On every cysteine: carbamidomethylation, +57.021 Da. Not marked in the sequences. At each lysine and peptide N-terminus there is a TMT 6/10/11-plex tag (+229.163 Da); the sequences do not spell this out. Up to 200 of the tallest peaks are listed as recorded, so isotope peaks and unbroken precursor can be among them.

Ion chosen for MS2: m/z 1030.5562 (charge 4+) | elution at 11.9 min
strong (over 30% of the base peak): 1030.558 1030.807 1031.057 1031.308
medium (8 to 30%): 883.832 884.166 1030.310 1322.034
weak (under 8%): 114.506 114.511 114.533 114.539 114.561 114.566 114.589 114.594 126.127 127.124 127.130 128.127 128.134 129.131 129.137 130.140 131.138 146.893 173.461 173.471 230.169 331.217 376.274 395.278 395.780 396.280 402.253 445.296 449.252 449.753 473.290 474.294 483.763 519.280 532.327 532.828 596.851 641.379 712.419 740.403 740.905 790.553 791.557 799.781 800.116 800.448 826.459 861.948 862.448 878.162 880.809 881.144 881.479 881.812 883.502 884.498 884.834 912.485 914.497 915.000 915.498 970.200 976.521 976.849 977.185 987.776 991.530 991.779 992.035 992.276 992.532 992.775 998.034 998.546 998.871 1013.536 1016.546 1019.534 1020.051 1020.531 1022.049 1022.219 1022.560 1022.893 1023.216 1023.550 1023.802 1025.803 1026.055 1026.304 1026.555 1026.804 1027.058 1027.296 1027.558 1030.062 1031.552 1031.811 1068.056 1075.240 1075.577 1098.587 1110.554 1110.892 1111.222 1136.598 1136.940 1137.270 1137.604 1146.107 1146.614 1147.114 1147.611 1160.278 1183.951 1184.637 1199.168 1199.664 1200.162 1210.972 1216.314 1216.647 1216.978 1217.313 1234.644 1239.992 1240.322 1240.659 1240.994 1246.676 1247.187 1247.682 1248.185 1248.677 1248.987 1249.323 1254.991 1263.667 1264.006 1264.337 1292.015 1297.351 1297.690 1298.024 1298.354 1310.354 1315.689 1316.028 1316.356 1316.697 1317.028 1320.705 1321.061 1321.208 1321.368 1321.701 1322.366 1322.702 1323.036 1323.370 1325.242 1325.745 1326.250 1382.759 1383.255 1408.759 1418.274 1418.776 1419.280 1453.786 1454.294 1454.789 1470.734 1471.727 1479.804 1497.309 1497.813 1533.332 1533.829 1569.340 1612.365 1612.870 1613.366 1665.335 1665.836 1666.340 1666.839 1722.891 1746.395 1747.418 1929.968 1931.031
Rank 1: TAAPAANASAASAADKPKDQDASEESADGKK - 99%
Elemental formula: C160[13C]20H297N42[15N]5O61; Monoisotopic mass: 4118.2106 Da; Precursor mass error: -3.6 ppm; Intensity explained: 80%; Cleavages seen: 21 of 30; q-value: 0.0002; Organism: Chaetomium thermophilum; Precursor neutral mass: 4118.196 Da; Order not shown by the fragments: A8-A10, P17-D19, Q20-D21, S23-E24, S26-D28, G29-K30
Assigned peaks:
- reporter ion, 126.127
- reporter ion, 127.124
- reporter ion, 127.130
- reporter ion, 128.127
- reporter ion, 128.134
- reporter ion, 129.131
- reporter ion, 129.137
- reporter ion, 130.140
- reporter ion, 131.138
- cleaved tag, 230.169
- b1, 331.217
- y1, 376.274
- y3^2+, 395.780
- y3^2+ M+1, 396.280
- b2, 402.253
- a3, 445.296
- b3, 473.290
- b3 M+1, 474.294
- y6^2+, 532.327
- y6^2+ M+1, 532.828
- y7^2+, 596.851
- b5, 641.379
- b6, 712.419
- y10^2+, 740.403
- y10^2+ M+1, 740.905
- y3, 790.553
- y3 M+1, 791.557
- b19^3+, 799.781
- b19^3+ M+1, 800.116
- b19^3+ M+2, 800.448
- b7, 826.459
- y12^2+, 861.948
- y12^2+ M+1, 862.448
- b21^3+, 880.809
- b21^3+ M+1, 881.144
- b21^3+ M+2, 881.479
- b21^3+ M+3, 881.812
- y16^3+, 883.832
- y16^3+ M+1, 884.166
- y16^3+ M+2, 884.498
- y16^3+ M+3, 884.834
- y28^4+, 912.485
- b16^2+, 914.497
- b16^2+ M+1, 915.000
- b16^2+ M+2, 915.498
- b24^3+, 976.521
- b24^3+ M+1, 976.849
- b24^3+ M+2, 977.185
- b25^3+, 1019.534
- y21^3+, 1022.219
- y21^3+ M+1, 1022.560
- y21^3+ M+2, 1022.893
- precursor-H2O^4+, 1026.055
- precursor-NH3^4+, 1026.304
- precursor-NH3^4+ M+1, 1026.555
- precursor-NH3^4+ M+2, 1026.804
- precursor-NH3^4+ M+3, 1027.058
- precursor^4+, 1030.558
- precursor^4+ M+1, 1030.807
- precursor^4+ M+2, 1031.057
- precursor^4+ M+3, 1031.308
- y24^3+, 1098.587
- b28^3+, 1110.554
- b28^3+ M+1, 1110.892
- b28^3+ M+2, 1111.222
- y25^3+, 1136.598
- y25^3+ M+1, 1136.940
- y25^3+ M+2, 1137.270
- y25^3+ M+3, 1137.604
- y15^2+, 1146.614
- y15^2+ M+1, 1147.114
- y15^2+ M+2, 1147.611
- y26^3+, 1160.278
- y27^3+, 1183.951
- b19^2+, 1199.168
- b19^2+ M+1, 1199.664
- b19^2+ M+2, 1200.162
- y28^3+, 1216.314
- y28^3+ M+1, 1216.647
- y28^3+ M+2, 1216.978
- y28^3+ M+3, 1217.313
- y29^3+, 1239.992
- y29^3+ M+1, 1240.322
- y29^3+ M+2, 1240.659
- y29^3+ M+3, 1240.994
- y30^3+, 1263.667
- y30^3+ M+1, 1264.006
- y30^3+ M+2, 1264.337
- b21^2+, 1320.705
- b21^2+ M+1, 1321.208
- y16^2+, 1325.242
- y16^2+ M+1, 1325.745
- y16^2+ M+2, 1326.250
- y17^2+, 1382.759
- y17^2+ M+1, 1383.255
- y9, 1408.759
- y18^2+, 1418.274
- y18^2+ M+1, 1418.776
- y18^2+ M+2, 1419.280
- y19^2+, 1453.786
- y19^2+ M+1, 1454.294
- y19^2+ M+2, 1454.789
- b15, 1470.734
- b15 M+1, 1471.727
- y10, 1479.804
- y20^2+, 1497.309
- y20^2+ M+1, 1497.813
- b28^2+, 1665.335
- b28^2+ M+1, 1665.836
- b28^2+ M+2, 1666.340
- b28^2+ M+3, 1666.839
- y12, 1722.891

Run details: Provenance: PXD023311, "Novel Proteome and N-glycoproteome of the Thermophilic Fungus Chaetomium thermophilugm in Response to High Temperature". Biological source: Thermochaetoides thermophila. Experimental condition: strain: CGMCC 3.17990; material: mycelium; medium: CCM medium; time: 3 days growth; temperature: 30, 50 and 55 °C mixed in one TMT set; fraction: 10. The digesting enzyme was trypsin. Precursors were fragmented using HCD; instrument: Q Exactive Plus.